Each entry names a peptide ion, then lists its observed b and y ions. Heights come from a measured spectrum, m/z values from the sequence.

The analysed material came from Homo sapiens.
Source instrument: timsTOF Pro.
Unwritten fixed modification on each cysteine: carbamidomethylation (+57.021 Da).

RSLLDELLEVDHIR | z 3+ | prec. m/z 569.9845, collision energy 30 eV
[
288.203, 400 [y2]
425.262, 182 [y3]
470.309, 460 [b4]
540.289, 999 [y4]
585.336, 356 [b5]
639.357, 764 [y5]
714.378, 295 [b6]
768.400, 678 [y6]
827.462, 87 [b7]
881.484, 96 [y7]
940.546, 191 [b8]
]

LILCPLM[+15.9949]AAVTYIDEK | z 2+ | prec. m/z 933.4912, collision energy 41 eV
[
340.259, 978 [b3]
391.182, 276 [y3]
500.290, 659 [b4]
667.330, 531 [y5]
768.377, 489 [y6]
938.483, 999 [y8]
1156.555, 808 [y10]
1366.692, 446 [y12]
]

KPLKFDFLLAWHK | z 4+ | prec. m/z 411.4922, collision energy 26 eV
[
339.239, 819 [b3]
438.753, 852 [b7^2]
470.251, 377 [y3]
495.295, 737 [b8^2]
541.288, 459 [y4]
614.402, 934 [b5]
654.372, 999 [y5]
729.429, 655 [b6]
]

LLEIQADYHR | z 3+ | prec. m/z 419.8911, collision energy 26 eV
[
227.175, 639 [b2]
295.638, 679 [y4^2]
312.178, 279 [y2]
356.218, 697 [b3]
395.186, 285 [y6^2]
451.728, 366 [y7^2]
469.302, 81 [b4]
475.241, 709 [y3]
542.277, 134 [b9^2]
590.268, 999 [y4]
597.361, 360 [b5]
661.305, 877 [y5]
789.364, 639 [y6]
902.448, 238 [y7]
1031.490, 389 [y8]
]

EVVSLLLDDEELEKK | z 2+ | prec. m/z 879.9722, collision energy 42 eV
[
229.118, 749 [b2]
328.187, 433 [b3]
404.250, 500 [y3]
517.334, 191 [y4]
528.303, 999 [b5]
641.387, 350 [b6]
646.377, 200 [y5]
775.420, 216 [y6]
1005.474, 258 [y8]
1231.642, 275 [y10]
]

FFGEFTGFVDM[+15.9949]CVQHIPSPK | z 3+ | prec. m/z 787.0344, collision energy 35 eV
[
244.166, 433 [y2]
331.198, 508 [y3]
428.250, 974 [y4]
481.208, 533 [b4]
541.334, 358 [y5]
606.797, 932 [y10^2]
628.277, 533 [b5]
664.310, 400 [y11^2]
678.393, 308 [y6]
713.844, 200 [y12^2]
786.346, 999 [b7]
787.379, 500 [y13^2]
806.452, 233 [y7]
815.889, 591 [y14^2]
866.413, 325 [y15^2]
933.414, 308 [b8]
939.948, 591 [y16^2]
1004.469, 416 [y17^2]
1032.979, 599 [y18^2]
1106.995, 308 [b19^2]
]

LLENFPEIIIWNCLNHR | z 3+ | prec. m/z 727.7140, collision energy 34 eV
[
227.175, 103 [b2]
312.178, 700 [y2]
350.171, 486 [y5^2]
356.218, 280 [b3]
426.221, 999 [y3]
470.261, 821 [b4]
500.233, 644 [y7^2]
539.305, 514 [y4]
556.775, 514 [y8^2]
613.317, 663 [y9^2]
617.329, 504 [b5]
669.859, 541 [y10^2]
699.336, 663 [y5]
714.382, 560 [b6]
734.380, 598 [y11^2]
782.906, 952 [y12^2]
813.378, 420 [y6]
843.425, 616 [b7]
856.440, 812 [y13^2]
913.462, 840 [y14^2]
956.509, 336 [b8]
977.983, 906 [y15^2]
999.458, 635 [y7]
1034.525, 551 [y16^2]
1069.593, 420 [b9]
1112.542, 448 [y8]
1182.677, 103 [b10]
1225.626, 458 [y9]
1338.710, 318 [y10]
1467.753, 112 [y11]
1564.805, 261 [y12]
]